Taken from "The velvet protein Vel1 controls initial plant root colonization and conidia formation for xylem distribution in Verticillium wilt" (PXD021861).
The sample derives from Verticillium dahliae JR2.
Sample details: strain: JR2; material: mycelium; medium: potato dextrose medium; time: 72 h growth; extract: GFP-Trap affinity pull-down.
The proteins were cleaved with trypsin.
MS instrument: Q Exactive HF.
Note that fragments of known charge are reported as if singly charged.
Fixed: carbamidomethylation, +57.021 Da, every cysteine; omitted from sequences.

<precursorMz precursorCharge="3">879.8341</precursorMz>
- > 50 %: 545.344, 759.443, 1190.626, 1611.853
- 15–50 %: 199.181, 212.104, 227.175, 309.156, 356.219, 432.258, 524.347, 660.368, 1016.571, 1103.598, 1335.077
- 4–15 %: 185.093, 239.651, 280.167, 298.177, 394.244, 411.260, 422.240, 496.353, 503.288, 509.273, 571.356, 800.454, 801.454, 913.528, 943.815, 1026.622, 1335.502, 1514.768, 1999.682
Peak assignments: int. PS 185.093, a2 199.181, int. PN 212.104, b2 227.175, int. PSI-H2O 280.167, int. PSI 298.177, int. PPN 309.156, b3 356.219, int. PSIL 411.260, int. LPPN 422.240, y4 432.258, b4 503.288, int. PPNIS 509.273, int. PSILL 524.347, y5 545.344, y6 660.368, y7 759.443, b7 800.454, b8 913.528, y10 1016.571, b9 1026.622, y11 1103.598, y12 1190.626, y16 1611.853
Likeliest peptide: LIEFPSILLPPNISSGSIVDITVGR (99%)
Modifications: none
Calculated monoisotopic mass: 2636.4789 Da
Precursor error: +0.6 ppm
Matched intensity: 86%
Cleavages seen: 13 of 24
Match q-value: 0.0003
Observed mass: 2636.480 Da
Order not shown by the fragments: P5-I7, P10-I13, G16-I18, T22-R25